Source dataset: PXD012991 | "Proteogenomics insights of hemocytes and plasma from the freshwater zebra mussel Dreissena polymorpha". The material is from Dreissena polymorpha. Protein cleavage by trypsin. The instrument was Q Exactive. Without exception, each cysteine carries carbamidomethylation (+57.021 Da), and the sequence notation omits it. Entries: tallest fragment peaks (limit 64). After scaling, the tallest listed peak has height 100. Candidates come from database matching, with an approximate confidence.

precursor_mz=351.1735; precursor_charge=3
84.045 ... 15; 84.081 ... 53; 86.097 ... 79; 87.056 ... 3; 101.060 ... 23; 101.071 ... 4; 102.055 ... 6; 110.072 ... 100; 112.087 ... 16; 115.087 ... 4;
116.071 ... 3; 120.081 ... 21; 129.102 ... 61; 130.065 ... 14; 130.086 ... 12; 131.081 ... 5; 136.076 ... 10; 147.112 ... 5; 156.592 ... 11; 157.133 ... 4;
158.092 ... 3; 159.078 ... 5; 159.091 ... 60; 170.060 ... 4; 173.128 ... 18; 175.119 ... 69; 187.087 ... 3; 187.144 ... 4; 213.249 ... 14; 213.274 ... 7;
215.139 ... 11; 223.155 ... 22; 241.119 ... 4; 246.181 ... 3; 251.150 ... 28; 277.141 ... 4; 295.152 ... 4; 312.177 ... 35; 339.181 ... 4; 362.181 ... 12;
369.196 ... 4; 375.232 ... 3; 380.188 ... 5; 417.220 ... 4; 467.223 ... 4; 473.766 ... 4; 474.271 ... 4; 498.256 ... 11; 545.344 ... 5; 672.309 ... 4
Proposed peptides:
1. HLESSWHR 0.99
PTMs: none
Molecular formula: C46H66N16O13
Intensity explained: 60%
Backbone bonds with an ion: 6 of 7
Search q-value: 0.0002
Species: Dreissena polymorpha
Measured neutral mass: 1050.499 Da
Order not shown by the fragments: H1-L2
Annotation: immonium E-H2O = 84.05, immonium L/I = 86.10, immonium E = 102.06, immonium H = 110.07, immonium R-NH3 = 112.09, y2++ = 156.59, y1-NH3+ = 158.09, immonium W = 159.09, y1+ = 175.12, a2+ = 223.16, y3-NH3++ = 241.12, b2+ = 251.15, y2-NH3+ = 295.15, y2+ = 312.18, b3-H2O+ = 362.18, b3+ = 380.19, b4+ = 467.22, y3+ = 498.26